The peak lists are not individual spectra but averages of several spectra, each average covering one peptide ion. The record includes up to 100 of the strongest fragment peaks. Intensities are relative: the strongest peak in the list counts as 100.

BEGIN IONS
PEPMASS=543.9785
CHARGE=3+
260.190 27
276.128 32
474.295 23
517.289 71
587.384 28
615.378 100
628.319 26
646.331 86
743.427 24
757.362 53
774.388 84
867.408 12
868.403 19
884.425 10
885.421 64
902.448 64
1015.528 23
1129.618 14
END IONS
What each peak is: y2 +LK at 260.190, y5 +AAD at 517.289, y6 +E at 646.331, y7 +Q at 774.388, y8 +Q at 902.448, y9 +I at 1015.528, b5 at 615.378, y6-H2O at 628.319, y7-NH3 at 757.362, y8-NH3 at 885.421, a5 at 587.384, internal-FQ at 276.128
Assignment: LIFQLIQQEAADLK
ID confidence: 0.90
Molecular formula: C75H124N18O22

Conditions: The sample derives from Zea mays. Fragmentation type: CID.